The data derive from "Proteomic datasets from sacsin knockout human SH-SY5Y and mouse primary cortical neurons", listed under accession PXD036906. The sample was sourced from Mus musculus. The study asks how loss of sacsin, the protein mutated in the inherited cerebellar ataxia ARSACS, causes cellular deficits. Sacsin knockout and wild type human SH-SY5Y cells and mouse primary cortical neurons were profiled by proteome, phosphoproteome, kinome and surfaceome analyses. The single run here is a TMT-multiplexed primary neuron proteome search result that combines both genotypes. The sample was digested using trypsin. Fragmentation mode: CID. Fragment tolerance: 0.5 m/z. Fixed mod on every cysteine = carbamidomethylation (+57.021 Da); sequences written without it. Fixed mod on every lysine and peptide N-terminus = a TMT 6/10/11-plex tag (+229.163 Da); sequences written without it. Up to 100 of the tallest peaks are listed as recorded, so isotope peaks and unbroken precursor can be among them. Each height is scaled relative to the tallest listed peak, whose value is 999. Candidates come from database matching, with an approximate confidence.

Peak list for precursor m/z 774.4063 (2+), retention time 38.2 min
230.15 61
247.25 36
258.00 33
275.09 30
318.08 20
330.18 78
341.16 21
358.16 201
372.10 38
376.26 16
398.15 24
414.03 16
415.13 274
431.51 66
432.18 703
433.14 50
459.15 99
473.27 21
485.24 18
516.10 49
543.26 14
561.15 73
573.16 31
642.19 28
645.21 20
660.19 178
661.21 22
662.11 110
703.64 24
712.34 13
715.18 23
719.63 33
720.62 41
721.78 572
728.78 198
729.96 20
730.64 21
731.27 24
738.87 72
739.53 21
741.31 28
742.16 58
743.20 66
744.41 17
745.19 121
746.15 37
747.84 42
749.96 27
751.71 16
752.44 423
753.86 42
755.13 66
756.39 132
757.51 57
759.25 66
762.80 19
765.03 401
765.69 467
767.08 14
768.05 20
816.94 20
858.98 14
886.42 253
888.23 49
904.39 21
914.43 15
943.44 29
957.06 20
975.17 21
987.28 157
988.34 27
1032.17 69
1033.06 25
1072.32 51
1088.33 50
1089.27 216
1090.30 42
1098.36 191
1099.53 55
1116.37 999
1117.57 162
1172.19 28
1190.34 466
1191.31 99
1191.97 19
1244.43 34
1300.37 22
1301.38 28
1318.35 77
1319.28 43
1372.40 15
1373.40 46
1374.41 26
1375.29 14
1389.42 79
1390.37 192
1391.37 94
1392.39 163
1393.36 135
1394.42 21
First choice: QTGGSLLTEPCR
Assignment confidence: 0.99
Error: +0.3 ppm
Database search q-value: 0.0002
Protein's organism: Mus musculus
Assignments: b9 at 1116.37 | y3 at 432.18 | y11 at 1190.34 | parent-H2O++ at 765.03 | y3-NH3 at 415.13 | b7 at 886.42 | y10 at 1089.27 | b1 at 358.16 | b9-H2O at 1098.36 | b5 at 660.19 | b9 M+1 at 1117.57 | b8 at 987.28 | b6-NH3 at 756.39 | a6 at 745.19 | y5 at 662.11 | y11 M+1 at 1191.31 | b2 at 459.15 | a1 at 330.18 | y4 at 561.15 | b6-H2O at 755.13 | b6-NH3 M+1 at 757.51 | y10-NH3 at 1072.32 | y3 M+1 at 433.14 | y7 at 888.23 | b3 at 516.10 | b11 at 1373.40 | y10 M+1 at 1090.30 | b4 at 573.16 | b5-H2O at 642.19 | b8 M+1 at 988.34 | b11 M+1 at 1374.41 | b5 M+1 at 661.21